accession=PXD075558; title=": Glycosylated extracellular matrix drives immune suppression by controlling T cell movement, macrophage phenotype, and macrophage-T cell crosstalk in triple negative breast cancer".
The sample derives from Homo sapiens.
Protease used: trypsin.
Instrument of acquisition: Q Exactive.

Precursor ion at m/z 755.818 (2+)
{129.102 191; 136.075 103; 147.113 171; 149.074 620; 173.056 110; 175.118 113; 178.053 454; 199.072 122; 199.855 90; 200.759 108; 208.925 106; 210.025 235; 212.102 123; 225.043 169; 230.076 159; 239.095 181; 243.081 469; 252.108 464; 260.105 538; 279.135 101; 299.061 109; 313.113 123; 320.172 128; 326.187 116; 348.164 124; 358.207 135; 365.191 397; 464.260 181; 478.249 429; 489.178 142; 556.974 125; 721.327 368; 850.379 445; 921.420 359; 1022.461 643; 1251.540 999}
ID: MQNDTAENETTEK, probability 0.99
Modified residues: none
Theoretical neutral mass: 1509.6253 Da
Explained intensity: 52%
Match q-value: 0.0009
From protein: Caldesmon (CALD1, Q05682)
Location: 137-149
Protein's organism: Homo sapiens
Assignments:
147.113 → y1
478.249 → y4
721.327 → y6
850.379 → y7
921.420 → y8
1022.461 → y9
1251.540 → y11
260.105 → b2
489.178 → b4
129.102 → y1-H2O
243.081 → b2-NH3
230.076 → ND internal